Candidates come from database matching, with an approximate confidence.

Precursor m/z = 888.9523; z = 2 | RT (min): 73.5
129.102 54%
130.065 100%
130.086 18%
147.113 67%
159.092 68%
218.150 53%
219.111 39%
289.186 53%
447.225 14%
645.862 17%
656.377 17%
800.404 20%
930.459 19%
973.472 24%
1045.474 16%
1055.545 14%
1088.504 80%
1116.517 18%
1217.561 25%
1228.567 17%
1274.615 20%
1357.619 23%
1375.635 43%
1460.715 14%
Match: RGELSIMADDWTIAAK (90%)
PTMs: none
Elemental formula: C77H125N21O25S
Theoretical neutral mass: 1775.8876 Da
Matched intensity: 60%
Cleavages seen: 7 of 15
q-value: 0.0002
From protein: Lysine--tRNA ligase (lysS, A0ACD4B866)
Order not fixed by the main ion series: R1-I6, M7-D9, W11-T12
Fragment matches:
y1-H2O: 129.102
y1-NH3: 130.086
y1: 147.113
W immonium: 159.092
y2: 218.150
y3: 289.186
b6: 656.377
b9: 973.472
b10: 1088.504
b12-H2O: 1357.619
b12: 1375.635

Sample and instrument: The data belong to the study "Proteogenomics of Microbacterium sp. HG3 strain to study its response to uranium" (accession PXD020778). Organism(s): Microbacterium sp. The study examines the proteome of Microbacterium sp. HG3 exposed to 10 µM uranyl nitrate compared with unexposed control cultures. Samples were taken 30 min, 4 h and 24 h after exposure, and spectra were searched against a protein database derived from the strain's complete genome. Recorded for this sample: strain: HG3. Protease: trypsin. Mass spectrometer used: Q Exactive HF.